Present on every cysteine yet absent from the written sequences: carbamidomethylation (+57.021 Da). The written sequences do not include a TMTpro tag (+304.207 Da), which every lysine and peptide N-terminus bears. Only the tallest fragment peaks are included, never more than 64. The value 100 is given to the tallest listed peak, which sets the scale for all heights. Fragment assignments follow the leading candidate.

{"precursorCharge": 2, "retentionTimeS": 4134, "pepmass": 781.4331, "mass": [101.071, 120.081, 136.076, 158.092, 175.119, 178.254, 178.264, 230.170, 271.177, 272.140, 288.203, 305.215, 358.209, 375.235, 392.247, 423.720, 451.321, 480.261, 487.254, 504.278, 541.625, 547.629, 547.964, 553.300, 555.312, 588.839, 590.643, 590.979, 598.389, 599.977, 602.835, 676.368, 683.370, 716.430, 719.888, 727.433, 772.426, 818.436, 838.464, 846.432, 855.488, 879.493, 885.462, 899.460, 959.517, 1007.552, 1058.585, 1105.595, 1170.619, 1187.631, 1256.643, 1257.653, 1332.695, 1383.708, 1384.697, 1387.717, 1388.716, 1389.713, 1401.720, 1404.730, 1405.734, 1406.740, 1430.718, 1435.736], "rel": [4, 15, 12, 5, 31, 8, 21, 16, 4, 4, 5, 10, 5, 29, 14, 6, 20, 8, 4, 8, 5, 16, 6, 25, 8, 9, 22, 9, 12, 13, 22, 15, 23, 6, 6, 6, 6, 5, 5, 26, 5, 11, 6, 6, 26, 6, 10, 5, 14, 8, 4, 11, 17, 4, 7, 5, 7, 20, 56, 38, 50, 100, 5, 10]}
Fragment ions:
imm(Q): 101.07
imm(Y): 136.08
y1-NH3: 158.09
y1: 175.12
y2-NH3: 271.18
y2: 288.20
tag ion: 305.22
y3-NH3: 358.21
y3: 375.24
b1: 392.25
y4-NH3: 487.25
y4: 504.28
b2: 555.31
b3: 683.37
y6: 716.43
p-H2O(2+): 772.43
a4: 818.44
b4: 846.43
y7: 879.49
b5: 959.52
y8: 1007.55
b6: 1058.59
y9: 1170.62
b7: 1187.63
b8-H2O: 1256.64
Best candidate: SYQYLVESIR
Conf.: 99%
Not ruled out: n/a
Elemental formula: C65[13C]7H113N15[15N]2O21
Intensity explained: 32%
Taxon: Mus musculus
Order not fixed by the main ion series: none

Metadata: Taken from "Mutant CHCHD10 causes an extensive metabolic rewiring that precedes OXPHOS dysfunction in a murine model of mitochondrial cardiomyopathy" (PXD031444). The sample is from Mus musculus. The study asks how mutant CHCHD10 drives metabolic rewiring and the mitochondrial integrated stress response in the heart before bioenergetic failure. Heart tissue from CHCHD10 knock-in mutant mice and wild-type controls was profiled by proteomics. Digestion enzyme: trypsin. Fragmentation by HCD; spectra measured on Orbitrap Fusion Lumos.